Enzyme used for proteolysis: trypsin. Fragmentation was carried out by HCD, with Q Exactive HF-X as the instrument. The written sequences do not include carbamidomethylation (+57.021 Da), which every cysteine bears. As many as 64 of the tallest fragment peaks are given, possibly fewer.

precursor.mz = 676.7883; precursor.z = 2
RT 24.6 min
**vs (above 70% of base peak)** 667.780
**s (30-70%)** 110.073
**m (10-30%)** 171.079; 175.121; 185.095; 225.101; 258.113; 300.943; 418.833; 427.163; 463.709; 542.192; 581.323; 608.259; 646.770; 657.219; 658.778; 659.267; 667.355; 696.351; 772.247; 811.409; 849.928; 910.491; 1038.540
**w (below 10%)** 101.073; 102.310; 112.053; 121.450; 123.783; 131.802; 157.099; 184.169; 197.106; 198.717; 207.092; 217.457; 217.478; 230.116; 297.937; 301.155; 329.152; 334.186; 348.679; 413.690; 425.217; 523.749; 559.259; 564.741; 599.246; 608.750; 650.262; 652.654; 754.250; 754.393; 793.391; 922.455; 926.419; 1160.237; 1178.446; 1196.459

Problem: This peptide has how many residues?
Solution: It contains 11 residues.

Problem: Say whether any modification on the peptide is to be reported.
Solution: Negative.

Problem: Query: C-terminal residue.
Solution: The residue is arginine (R).

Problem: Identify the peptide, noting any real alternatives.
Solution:
- HSSDDDDRSYR (very high)

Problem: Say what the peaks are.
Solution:
  110.073 imm(H)
  175.121 y1
  197.106 a2
  207.092 b2-H2O
  225.101 b2
  348.679 y5(2+)
  425.217 y3
  427.163 b4
  463.709 y7(2+)
  542.192 b5
  564.741 y9(2+)
  581.323 y4
  599.246 y10-H2O(2+)
  608.259 y10(2+)
  657.219 b6
  667.780 parent-H2O(2+)
  696.351 y5
  772.247 b7
  1178.446 b10

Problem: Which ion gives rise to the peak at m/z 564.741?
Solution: You are looking at y9(2+) at m/z 564.741, which corresponds to the last 9 residues (SDDDDRSYR), charge 2+.

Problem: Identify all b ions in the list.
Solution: b2, b4, b5, b6, b7 and b10.